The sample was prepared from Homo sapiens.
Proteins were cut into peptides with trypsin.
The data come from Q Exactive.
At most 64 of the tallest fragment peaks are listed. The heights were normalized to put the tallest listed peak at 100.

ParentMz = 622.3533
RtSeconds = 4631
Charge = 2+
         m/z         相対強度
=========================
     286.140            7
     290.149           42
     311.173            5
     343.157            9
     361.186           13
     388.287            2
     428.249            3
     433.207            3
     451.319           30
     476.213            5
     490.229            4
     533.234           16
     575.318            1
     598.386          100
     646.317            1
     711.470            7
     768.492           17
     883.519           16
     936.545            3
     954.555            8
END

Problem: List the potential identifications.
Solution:
1) GVGFGDIFK[TMTpro]: fairly high
2) GVGFDGIFK[TMTpro]: very low
These differ by one swap of neighbours.

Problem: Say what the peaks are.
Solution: 451.32 (y1) | 598.39 (y2) | 711.47 (y3) | 883.52 (y5) | 361.19 (b4) | 533.23 (b6) | 646.32 (b7) | 286.14 (int GDI) | 433.21 (int FGDI)